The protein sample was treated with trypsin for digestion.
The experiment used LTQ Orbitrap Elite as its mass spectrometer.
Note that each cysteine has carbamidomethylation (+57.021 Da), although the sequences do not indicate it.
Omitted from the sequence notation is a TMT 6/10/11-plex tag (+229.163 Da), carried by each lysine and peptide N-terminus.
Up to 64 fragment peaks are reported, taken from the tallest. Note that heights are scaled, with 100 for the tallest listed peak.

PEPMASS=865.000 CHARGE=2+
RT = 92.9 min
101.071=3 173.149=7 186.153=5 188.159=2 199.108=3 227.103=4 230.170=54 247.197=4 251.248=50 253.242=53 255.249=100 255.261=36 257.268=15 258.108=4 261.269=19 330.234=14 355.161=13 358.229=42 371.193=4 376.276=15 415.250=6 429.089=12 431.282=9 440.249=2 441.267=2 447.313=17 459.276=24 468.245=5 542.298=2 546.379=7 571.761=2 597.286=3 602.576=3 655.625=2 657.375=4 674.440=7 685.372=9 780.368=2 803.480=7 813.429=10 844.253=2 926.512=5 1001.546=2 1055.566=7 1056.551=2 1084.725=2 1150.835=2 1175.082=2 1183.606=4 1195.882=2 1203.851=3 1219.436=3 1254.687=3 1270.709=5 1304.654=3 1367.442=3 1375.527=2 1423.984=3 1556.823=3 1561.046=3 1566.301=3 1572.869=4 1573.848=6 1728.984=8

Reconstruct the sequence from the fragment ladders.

With m/z 865.000 and charge 2+, the precursor has a neutral mass of 1727.985 Da.

Take water plus a proton (19.018) as the start and read the y series from the C-terminus:
y1 376.276: +357.258 = K(+229.16)
y2 447.313: +71.037 = A
y3 546.379: +99.066 = V
y4 674.440: +128.061 = Q
y5 803.480: +129.040 = E
y ion 1270.709: +467.229 = an unresolved gap
From the end of the y ladder to the whole peptide (MH+): 458.28 = a gap consistent with Q + T, after taking off the terminal +229.16

Starting from a proton (1.007), the b series reads from the N-terminus:
b1 358.229: +357.222 = Q with the terminal +229.16
b2 459.276: +101.047 = T
b4 685.372: +226.096 = a gap consistent with E + P
b5 813.429: +128.057 = Q
b6 926.512: +113.083 = L/I
b7 1055.566: +129.054 = E
b8 1183.606: +128.040 = Q
Final b -> MH+ less water: 527.38 = an unresolved gap

Reading, N- to C-terminus: QT[226.096 Da]QLEQVAK (unresolved stretches are given as masses). I and L are not distinguished.

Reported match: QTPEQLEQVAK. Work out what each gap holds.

226.096 = PE (calculated 226.095)
Calculated mass 1727.982 Da; observed 1727.985 Da.

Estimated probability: 0.99
Ions assigned: y1 376.276 | y2 447.313 | y3 546.379 | y4 674.440 | y5 803.480 | y9 1270.709 | b1 358.229 | b2 459.276 | b4 685.372 | b5 813.429 | b6 926.512 | b7 1055.566 | b8 1183.606 | b2-H2O 441.267 | a1 330.234 | a2 431.282 | a4 657.375 | precursor 1728.984 | internal PEQ 355.161 | internal EQL 371.193 | internal PEQL 468.245 | internal PEQLE 597.286 | imm Q 101.071 | tag ion 230.170